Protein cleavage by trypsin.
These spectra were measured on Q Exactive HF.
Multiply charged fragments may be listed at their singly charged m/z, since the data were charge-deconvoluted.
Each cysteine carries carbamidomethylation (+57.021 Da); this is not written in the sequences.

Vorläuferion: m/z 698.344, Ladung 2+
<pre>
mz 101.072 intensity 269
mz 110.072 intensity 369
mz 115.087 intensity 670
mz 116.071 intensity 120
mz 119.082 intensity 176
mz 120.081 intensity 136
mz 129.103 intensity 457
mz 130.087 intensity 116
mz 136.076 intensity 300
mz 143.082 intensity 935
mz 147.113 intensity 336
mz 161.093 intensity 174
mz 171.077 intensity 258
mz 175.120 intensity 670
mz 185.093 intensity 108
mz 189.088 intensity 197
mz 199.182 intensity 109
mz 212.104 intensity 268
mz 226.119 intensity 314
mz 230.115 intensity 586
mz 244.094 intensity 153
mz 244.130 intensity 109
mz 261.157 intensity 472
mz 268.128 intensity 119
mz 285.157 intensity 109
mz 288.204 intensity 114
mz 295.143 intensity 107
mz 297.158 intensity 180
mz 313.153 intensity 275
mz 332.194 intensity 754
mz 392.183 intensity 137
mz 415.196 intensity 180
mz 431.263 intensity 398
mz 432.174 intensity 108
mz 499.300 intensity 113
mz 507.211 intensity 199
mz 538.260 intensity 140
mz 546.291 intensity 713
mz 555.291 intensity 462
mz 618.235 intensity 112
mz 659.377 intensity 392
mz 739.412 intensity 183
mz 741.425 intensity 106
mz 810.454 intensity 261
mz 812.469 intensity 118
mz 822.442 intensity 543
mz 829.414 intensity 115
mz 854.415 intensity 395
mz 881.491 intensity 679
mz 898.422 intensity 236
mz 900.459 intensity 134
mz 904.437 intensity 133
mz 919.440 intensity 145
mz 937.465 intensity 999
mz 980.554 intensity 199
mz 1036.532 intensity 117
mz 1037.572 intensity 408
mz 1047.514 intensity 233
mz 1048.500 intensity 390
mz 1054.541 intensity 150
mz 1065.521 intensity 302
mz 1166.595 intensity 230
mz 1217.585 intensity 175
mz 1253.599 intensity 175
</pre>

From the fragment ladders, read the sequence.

Precursor m/z = 698.344, charge = 2+, neutral mass = 1394.673 Da.

The y series goes from the C-terminus, and its starting value is water plus a proton (19.018):
y1 147.113: +128.095 = K
y2 261.157: +114.044 = N
y3 332.194: +71.037 = A
y4 431.263: +99.069 = V
y5 546.291: +115.028 = D
y6 659.377: +113.086 = L/I
y7 822.442: +163.065 = Y
y8 937.465: +115.023 = D
y9 1065.521: +128.056 = Q
y11 1253.599: +188.078 = a gap consistent with G + M, or S + T
From the final y ion to the whole peptide (MH+): 142.08 = tentatively A + A

b ions in order from the N-terminus, measured from a proton (1.007):
b2 143.082: +142.075 = tentatively A + A
b3 230.115: +87.033 = S

Given the precursor mass, the b ion at 230.115 and the y ion at 1065.521 break bonds that are 101.05 apart: T

Sequence with mass gaps: [gap 142.075]STQDYLDVANK. L is written for L/I.

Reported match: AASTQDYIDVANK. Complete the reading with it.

- AA: calculated 142.074, observed 142.075
The whole peptide comes to 1394.668 Da, against 1394.673 measured.

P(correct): 0.99
Assigned peaks:
y1 147.113
y2 261.157
y3 332.194
y4 431.263
y5 546.291
y6 659.377
y7 822.442
y8 937.465
y9 1065.521
y11 1253.599
b2 143.082
b3 230.115
y1-H2O 129.103
y1-NH3 130.087
y2-NH3 244.130
y9-H2O 1047.514
y9-NH3 1048.500
b3-H2O 212.104
b4-H2O 313.153
a2 115.087
ST-CO internal 161.093
ST-H2O internal 171.077
ST internal 189.088
QD internal 244.094
VAN internal 285.157
DYI internal 392.183
STQD internal 432.174
DYID internal 507.211
immonium Q 101.072
immonium Y 136.076